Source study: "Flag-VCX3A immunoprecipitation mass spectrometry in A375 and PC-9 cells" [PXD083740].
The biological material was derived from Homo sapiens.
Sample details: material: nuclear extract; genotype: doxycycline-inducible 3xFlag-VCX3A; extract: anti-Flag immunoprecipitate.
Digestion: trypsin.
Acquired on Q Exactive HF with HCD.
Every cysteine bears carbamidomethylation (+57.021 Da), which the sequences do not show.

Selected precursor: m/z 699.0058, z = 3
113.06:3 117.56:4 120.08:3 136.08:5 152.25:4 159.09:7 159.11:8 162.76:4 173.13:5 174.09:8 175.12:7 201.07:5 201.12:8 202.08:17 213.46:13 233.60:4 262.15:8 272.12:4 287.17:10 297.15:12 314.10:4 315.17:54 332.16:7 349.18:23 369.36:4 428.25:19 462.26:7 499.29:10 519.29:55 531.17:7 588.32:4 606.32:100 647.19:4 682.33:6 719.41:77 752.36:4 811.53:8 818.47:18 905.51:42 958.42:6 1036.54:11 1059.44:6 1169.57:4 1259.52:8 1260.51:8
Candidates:
1. NSLLAGGDDDTMSVISGISSR, probability 99%
Chemical formula: C84H143N25O35S; Precursor error: +2.7 ppm; Share of listed intensity explained: 83%; Cleavages seen: 15 of 20; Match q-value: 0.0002; Precursor neutral mass: 2093.996 Da
Explained peaks:
113.06 3 ?
117.56 4 ?
120.08 3 ?
136.08 5 ?
152.25 4 ?
159.09 7 ?
159.11 8 ?
162.76 4 ?
173.13 5 SL-CO internal
174.09 8 a2
175.12 7 y1
201.07 5 ?
201.12 8 SL internal
202.08 17 b2
213.46 13 ?
233.60 4 ?
262.15 8 y2
272.12 4 ?
287.17 10 a3
297.15 12 b3-H2O
314.10 4 ?
315.17 54 b3
332.16 7 y3-NH3
349.18 23 y3
369.36 4 ?
428.25 19 b4
462.26 7 y4
499.29 10 b5
519.29 55 y5
531.17 7 ?
588.32 4 y6-H2O
606.32 100 y6
647.19 4 ?
682.33 6 ?
719.41 77 y7
752.36 4 ?
811.53 8 ?
818.47 18 y8
905.51 42 y9
958.42 6 b10
1036.54 11 y10
1059.44 6 ?
1169.57 4 ?
1259.52 8 b13-H2O
1260.51 8 b13-NH3